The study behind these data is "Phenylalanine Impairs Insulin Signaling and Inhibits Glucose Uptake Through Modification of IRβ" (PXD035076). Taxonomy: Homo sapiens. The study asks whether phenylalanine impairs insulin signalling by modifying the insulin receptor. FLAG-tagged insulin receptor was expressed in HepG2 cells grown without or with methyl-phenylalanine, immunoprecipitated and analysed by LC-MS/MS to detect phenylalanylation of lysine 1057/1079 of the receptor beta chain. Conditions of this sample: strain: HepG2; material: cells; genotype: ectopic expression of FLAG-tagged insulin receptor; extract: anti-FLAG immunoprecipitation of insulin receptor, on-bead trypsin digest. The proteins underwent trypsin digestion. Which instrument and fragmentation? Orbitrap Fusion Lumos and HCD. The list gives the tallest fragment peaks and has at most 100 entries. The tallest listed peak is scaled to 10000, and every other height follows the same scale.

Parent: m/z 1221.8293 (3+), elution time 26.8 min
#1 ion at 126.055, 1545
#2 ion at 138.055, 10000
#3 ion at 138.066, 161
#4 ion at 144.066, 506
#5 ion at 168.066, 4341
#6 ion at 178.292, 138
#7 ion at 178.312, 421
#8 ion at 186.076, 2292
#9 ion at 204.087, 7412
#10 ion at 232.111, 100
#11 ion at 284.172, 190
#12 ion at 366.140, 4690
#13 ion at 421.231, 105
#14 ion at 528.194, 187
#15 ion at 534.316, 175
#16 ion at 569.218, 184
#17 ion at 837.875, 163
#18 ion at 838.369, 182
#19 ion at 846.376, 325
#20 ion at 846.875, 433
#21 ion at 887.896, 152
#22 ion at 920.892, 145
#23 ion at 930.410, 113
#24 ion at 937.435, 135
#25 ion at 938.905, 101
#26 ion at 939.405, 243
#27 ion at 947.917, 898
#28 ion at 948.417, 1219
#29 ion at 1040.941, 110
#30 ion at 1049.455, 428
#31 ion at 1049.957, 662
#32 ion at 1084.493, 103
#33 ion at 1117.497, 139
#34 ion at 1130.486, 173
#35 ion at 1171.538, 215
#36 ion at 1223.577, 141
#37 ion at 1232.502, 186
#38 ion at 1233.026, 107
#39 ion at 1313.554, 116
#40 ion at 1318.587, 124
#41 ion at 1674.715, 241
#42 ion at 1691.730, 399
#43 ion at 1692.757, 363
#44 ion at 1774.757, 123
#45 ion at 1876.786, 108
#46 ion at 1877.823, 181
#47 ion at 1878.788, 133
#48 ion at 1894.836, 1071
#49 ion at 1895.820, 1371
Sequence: C(+57.02)VNFSFC(+57.02)QDLHHK with an N-glycan of about 1972 Da, composition not settled
ID confidence: good, 90%
Observed mass: 3662.466 Da
Peak assignments: 138.055 is oxonium HexNAc fragment, 144.066 is oxonium HexNAc fragment, 168.066 is oxonium HexNAc-2H2O, 186.076 is oxonium HexNAc-H2O, 204.087 is oxonium HexNAc, 232.111 is a2, 284.172 is y2, 366.140 is oxonium HexHexNAc, 421.231 is y3, 528.194 is oxonium Hex2HexNAc, 534.316 is y4, 846.376 is Y0 2+, 846.875 is Y0 2+ 13C, 937.435 is y7, 947.917 is Y1 2+, 948.417 is Y1 2+ 13C, 1049.455 is Y2 2+, 1049.957 is Y2 2+ 13C, 1084.493 is y8, 1130.486 is Y3 2+, 1171.538 is y9, 1318.587 is y10, 1691.730 is Y0, 1894.836 is Y1